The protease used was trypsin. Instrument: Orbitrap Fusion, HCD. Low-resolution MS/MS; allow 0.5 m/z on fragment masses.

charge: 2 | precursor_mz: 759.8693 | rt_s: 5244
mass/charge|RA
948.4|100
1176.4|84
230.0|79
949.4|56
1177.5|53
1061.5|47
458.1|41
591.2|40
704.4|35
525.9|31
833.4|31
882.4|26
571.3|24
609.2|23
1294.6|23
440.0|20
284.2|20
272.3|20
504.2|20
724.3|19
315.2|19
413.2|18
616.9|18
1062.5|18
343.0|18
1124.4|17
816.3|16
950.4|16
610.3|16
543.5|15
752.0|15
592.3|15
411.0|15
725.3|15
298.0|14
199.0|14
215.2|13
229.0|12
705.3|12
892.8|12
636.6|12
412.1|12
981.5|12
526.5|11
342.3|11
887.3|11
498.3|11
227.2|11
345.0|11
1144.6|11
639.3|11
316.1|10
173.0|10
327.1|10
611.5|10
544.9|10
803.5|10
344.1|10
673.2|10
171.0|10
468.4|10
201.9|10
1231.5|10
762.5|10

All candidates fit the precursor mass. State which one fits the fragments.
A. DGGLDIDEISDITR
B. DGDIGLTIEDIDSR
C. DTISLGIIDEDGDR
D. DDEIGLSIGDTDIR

Candidate A.

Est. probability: 99%
Fragment assignments:
173.0: b2
201.9: a3
230.0: b3
343.0: b4
440.0: b5-H2O
458.1: b5
504.2: y4
571.3: b6
591.2: y5
592.3: y5 isotope
704.4: y6
705.3: y6 isotope
816.3: y7-NH3
833.4: y7
948.4: y8
949.4: y8 isotope
1061.5: y9
1062.5: y9 isotope
1176.4: y10
1177.5: y10 isotope